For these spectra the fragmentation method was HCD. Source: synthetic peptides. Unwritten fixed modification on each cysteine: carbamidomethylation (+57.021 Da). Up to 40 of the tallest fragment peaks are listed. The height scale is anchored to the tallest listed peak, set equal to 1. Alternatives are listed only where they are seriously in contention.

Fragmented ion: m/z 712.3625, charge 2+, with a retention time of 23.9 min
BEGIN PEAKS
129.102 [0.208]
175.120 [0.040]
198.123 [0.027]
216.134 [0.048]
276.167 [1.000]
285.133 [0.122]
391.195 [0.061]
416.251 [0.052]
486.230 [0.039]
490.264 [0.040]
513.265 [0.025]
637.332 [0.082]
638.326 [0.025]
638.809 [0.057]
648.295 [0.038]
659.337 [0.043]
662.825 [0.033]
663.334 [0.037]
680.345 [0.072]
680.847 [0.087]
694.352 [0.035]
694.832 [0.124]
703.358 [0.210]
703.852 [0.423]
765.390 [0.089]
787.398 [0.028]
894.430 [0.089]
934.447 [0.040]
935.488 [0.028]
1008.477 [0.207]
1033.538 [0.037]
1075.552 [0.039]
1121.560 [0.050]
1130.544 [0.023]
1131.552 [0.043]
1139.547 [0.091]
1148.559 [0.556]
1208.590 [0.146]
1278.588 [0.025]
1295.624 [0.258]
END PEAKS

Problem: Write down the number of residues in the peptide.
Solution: Residues: 12.

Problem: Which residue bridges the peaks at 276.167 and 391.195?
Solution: It works out to 115.028, which fits aspartate (D) (residue mass 115.027).

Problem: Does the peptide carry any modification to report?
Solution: Modifications to report: none.

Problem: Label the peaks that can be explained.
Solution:
y1 +R 175.120
y2 +T 276.167
y3 +D 391.195
y4 +V 490.264
y5 +F 637.332
y6 +Q 765.390
y7 +E 894.430
y8 +N 1008.477
y9 +I 1121.560
y10 +S 1208.590
y11 +S 1295.624
b2 +KS 216.134
b4 +SI 416.251
b6 +NE 659.337
b7 +Q 787.398
b9 +FV 1033.538
b10 +D 1148.559
y11-NH3 1278.588
b2-H2O 198.123
b5-NH3 513.265
b10-H2O 1130.544
parent-H2O++ 703.358
parent-NH3++ 703.852

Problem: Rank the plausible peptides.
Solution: KSSINEQFVDTR
Confidence in the match: 0.99

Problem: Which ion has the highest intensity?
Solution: Identity of m/z 276.167: y2 - the last 2 residues (TR), charge 1+.

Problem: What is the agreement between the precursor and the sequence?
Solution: Calculated m/z 712.3624 implies an error of +0.1 ppm.